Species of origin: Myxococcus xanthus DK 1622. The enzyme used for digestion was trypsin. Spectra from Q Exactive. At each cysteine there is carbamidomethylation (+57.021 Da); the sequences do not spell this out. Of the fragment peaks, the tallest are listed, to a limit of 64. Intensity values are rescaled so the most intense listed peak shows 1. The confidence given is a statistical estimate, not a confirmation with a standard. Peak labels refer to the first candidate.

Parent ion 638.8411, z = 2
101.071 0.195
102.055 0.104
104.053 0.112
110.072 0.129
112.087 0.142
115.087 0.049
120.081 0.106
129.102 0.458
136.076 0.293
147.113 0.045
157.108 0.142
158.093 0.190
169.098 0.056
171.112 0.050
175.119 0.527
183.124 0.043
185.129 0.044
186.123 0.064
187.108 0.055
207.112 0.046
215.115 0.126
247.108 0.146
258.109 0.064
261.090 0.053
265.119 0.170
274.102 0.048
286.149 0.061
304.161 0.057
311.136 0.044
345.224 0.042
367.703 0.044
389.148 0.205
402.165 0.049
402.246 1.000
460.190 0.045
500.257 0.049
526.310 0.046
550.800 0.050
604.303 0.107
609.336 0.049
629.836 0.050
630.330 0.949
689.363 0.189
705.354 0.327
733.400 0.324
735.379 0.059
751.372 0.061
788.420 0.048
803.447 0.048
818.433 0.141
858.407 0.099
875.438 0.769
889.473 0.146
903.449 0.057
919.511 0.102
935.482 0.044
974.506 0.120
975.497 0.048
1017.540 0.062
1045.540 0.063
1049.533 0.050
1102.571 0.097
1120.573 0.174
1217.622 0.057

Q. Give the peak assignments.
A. 175.119 (y1+), 402.246 (y4+), 751.372 (y7+), 1049.533 (y10+), 1120.573 (y11+), 526.310 (b5+), 875.438 (b8+), 974.506 (b9+), 1045.540 (b10+), 1102.571 (b11+), 157.108 (y1-H2O+), 158.093 (y1-NH3+), 215.115 (y2-NH3+), 286.149 (y3-NH3+), 858.407 (b8-NH3+), 1017.540 (a10+), 629.836 (p-H2O++), 630.330 (p-NH3++), 171.112 (int VA), 185.129 (int LA), 112.087 (imm R-NH3), 136.076 (imm Y)

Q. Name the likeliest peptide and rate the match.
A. RANLAYADVAGR (0.99)
Probably co-isolated: MEQALTSGDVAR [z=2] - 261.090 (b2+), 345.224 (y3+), 389.148 (b3+), 604.303 (y6+), 705.354 (y7+), 818.433 (y8+), 889.473 (y9+)